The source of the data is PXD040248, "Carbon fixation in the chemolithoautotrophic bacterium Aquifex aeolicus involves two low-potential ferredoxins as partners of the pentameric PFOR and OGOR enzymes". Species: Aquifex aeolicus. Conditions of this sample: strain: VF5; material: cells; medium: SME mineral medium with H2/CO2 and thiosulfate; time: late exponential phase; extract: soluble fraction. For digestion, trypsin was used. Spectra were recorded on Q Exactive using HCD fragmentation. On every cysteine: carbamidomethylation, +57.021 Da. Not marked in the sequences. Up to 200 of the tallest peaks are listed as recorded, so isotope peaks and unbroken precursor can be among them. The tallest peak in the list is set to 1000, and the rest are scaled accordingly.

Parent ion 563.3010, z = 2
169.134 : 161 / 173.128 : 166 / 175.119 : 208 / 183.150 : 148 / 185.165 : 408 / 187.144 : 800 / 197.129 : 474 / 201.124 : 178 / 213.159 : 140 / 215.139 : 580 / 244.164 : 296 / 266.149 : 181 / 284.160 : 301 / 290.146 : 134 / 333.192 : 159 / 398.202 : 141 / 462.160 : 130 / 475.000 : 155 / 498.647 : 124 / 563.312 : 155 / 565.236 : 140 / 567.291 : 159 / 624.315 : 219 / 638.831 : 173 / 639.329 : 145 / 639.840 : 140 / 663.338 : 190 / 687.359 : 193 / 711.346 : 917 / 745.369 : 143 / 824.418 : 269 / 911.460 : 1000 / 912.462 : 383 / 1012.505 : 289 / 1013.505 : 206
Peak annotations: 333.192 = y2 +WK | 567.291 = y4 +AY | 624.315 = y5 +G | 711.346 = y6 +S | 824.418 = y7 +I | 911.460 = y8 +S | 1012.505 = y9 +T | 215.139 = b2 +LT | 197.129 = b2-H2O | 284.160 = b3-H2O | 187.144 = a2 | 173.128 = internal SI-CO | 201.124 = internal SI | 912.462 = y8 isotope | 1013.505 = y9 isotope
ID: LTSISGAYWK
Confidence in the match: 99%
Chemical formula: C53H80N12O15; Mass error: +0.7 ppm; Explained intensity: 64%; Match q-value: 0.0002; Precursor neutral mass: 1124.587 Da